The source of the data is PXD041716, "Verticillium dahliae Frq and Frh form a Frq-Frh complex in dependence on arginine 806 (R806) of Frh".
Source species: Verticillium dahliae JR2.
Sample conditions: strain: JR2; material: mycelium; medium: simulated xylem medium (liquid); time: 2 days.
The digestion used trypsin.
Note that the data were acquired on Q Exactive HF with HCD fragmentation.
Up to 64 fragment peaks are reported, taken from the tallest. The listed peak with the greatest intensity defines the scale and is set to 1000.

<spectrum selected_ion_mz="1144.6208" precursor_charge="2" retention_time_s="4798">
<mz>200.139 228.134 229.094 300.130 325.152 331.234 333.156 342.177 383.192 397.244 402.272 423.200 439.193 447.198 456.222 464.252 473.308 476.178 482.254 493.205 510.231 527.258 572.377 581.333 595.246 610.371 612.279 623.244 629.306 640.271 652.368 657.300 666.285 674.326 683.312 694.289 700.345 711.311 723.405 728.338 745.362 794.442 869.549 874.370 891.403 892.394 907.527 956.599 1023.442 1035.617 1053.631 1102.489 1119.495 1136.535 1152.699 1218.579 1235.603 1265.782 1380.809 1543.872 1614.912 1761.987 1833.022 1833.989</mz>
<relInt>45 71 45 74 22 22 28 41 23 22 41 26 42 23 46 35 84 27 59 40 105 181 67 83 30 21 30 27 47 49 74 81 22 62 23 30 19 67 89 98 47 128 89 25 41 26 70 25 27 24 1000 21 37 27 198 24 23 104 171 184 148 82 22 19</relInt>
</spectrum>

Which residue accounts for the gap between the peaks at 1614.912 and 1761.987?
Peak-to-peak difference 147.075; matches phenylalanine (F), residue mass 147.068.

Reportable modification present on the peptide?
Modifications to report: none.

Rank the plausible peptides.
NLNNAFAYDLVPSPTVVAAALK [99%]

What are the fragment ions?
| m/z | ion |
|---|---|
| 331.234 | y3 |
| 402.272 | y4 |
| 473.308 | y5 |
| 572.377 | y6 |
| 869.549 | y9 |
| 1053.631 | y11 |
| 1152.699 | y12 |
| 1265.782 | y13 |
| 1380.809 | y14 |
| 1543.872 | y15 |
| 1614.912 | y16 |
| 1761.987 | y17 |
| 1833.022 | y18 |
| 228.134 | b2 |
| 342.177 | b3 |
| 456.222 | b4 |
| 527.258 | b5 |
| 674.326 | b6 |
| 745.362 | b7 |
| 1136.535 | b10 |
| 1235.603 | b11 |
| 1035.617 | y11-H2O |
| 325.152 | b3-NH3 |
| 439.193 | b4-NH3 |
| 510.231 | b5-NH3 |
| 657.300 | b6-NH3 |
| 728.338 | b7-NH3 |
| 891.403 | b8-NH3 |
| 1218.579 | b11-NH3 |
| 200.139 | a2 |
| 229.094 | internal-NN |
| 300.130 | internal-NNA |
| 333.156 | internal-NAF |
| 383.192 | internal-PSPT |
| 397.244 | internal-LVPS |
| 447.198 | internal-NNAF |
| 581.333 | internal-PSPTVV |

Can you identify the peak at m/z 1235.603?
The ion at m/z 1235.603 is b11, corresponding to the first 11 residues (NLNNAFAYDLV), charge 1+.

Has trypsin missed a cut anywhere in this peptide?
Missed cleavages: none.